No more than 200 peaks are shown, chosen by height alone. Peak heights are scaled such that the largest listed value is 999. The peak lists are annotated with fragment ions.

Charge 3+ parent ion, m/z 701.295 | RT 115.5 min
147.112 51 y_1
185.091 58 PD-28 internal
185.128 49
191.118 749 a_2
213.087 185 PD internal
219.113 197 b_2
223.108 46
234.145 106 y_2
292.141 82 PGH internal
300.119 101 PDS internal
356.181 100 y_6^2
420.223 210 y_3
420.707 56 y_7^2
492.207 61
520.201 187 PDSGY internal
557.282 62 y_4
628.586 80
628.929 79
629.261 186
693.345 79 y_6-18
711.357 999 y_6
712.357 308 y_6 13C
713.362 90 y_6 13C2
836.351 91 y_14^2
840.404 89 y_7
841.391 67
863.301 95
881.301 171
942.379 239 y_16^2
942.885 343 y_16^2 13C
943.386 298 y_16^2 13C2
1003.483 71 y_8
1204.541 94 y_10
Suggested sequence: AFPDSGYC(cam)NSYEPGHWSK
Certainty: 99%
Chemical formula: C94H124N24O30S | Calculated monoisotopic mass: 2100.8636 Da | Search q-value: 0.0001 | Precursor neutral mass: 2100.863 Da

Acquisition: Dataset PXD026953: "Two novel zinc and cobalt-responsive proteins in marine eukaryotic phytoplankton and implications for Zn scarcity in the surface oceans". Conditions of this sample: organism: Thalassiosira pseudonana; strain: CCMP1335; material: whole cells; treatment: zinc added (no cobalt); time: log phase; medium: EDTA-buffered trace metal seawater medium. Digestion enzyme: trypsin. Run on Q Exactive.